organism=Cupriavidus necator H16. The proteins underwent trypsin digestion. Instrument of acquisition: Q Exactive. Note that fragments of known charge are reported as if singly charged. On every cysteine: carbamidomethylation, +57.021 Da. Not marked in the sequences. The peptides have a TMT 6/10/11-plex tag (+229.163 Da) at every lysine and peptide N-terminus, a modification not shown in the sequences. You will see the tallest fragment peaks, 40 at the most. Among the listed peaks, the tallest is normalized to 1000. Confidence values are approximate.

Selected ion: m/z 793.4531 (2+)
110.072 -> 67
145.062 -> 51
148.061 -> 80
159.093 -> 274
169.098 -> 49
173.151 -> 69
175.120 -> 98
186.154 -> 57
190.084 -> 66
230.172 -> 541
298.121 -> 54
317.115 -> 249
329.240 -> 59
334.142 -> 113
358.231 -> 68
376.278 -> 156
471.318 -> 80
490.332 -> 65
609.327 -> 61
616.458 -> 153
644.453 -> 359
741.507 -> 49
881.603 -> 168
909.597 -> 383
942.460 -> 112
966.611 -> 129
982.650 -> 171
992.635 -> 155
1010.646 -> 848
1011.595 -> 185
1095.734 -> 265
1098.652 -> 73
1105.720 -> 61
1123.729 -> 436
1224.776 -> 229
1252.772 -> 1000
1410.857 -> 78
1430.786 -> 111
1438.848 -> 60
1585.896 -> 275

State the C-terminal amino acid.
E, that is, glutamate.

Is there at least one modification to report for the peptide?
Modifications to report: none.

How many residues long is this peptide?
Residue count: 10.

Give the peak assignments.
y1 = 148.06 | y2 = 334.14 | y8 = 942.46 | b2 = 644.45 | b3 = 741.51 | b5 = 909.60 | b6 = 1010.65 | b7 = 1123.73 | b8 = 1252.77 | b9 = 1438.85 | b6-H2O = 992.64 | b7-H2O = 1105.72 | a2 = 616.46 | a5 = 881.60 | a6 = 982.65 | a7 = 1095.73 | a8 = 1224.78 | a9 = 1410.86 | PA internal = 169.10 | PPATIE internal = 609.33 | Imm-W = 159.09 | whole tag = 230.17

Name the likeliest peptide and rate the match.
{"GKPPATIEWE": "very high"}

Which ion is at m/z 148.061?
Peak at m/z 148.061, assigned y1: the last residue (E), charge 1+.

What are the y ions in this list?
y1, y2 and y8.

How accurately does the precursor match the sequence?
Taking 793.4531 as the calculated m/z, the error equals -0.1 ppm.

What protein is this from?
GMP synthase [glutamine-hydrolyzing] (guaA, Q0KA43), residues 530 to 539.